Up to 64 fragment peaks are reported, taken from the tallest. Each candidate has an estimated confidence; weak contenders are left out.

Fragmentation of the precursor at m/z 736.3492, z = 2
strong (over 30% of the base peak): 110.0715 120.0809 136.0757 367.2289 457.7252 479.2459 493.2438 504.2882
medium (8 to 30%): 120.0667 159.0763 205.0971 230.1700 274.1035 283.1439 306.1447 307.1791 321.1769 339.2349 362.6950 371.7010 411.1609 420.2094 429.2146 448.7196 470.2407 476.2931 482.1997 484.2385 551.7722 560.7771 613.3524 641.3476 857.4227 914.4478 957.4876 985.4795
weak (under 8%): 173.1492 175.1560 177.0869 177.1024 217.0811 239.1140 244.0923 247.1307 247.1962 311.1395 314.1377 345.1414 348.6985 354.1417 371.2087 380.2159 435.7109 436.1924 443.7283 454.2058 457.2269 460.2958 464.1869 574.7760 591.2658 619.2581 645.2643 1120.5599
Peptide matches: {"[TMT6plex]-HHHTDGAYFGT": "99%"}
Molecular formula: C63[13C]4H91N18[15N]O19
Theoretical neutral mass: 1470.6843 Da
Share of listed intensity explained: 78%
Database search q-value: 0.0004
Species: Homo sapiens
Measured neutral mass: 1470.684 Da
Termini: one end was not made by the enzyme
Peak labels:
110.07 Imm-H
120.07 y1
120.08 Imm-F
136.08 Imm-Y
159.08 y2-18
177.09 y2
177.10 FG-28 internal
205.10 FG internal
217.08 TD internal
230.17 intact tag
239.11 HT internal
244.09 DGA internal
274.10 TDG internal
283.14 YF-28 internal
306.14 y3-18
311.14 YF internal
339.23 a1
345.14 TDGA internal
354.14 HTD internal
367.23 b1
411.16 HTDG internal
420.21 b5-18^2+
429.21 b5^2+
448.72 b6-18^2+
457.73 b6^2+
476.29 a2
484.24 b7-18^2+
493.24 b7^2+
504.29 b2
574.78 b8^2+
613.35 a3
641.35 b3
857.42 b5
914.45 b6
957.49 a7
985.48 b7

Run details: Sample: Homo sapiens. Recorded for this sample: material: lysate mix of HEK293, K-562, HepG2 cells and placenta; method: kinobeads pull-down, TMT labelled. Protease for the digest: trypsin.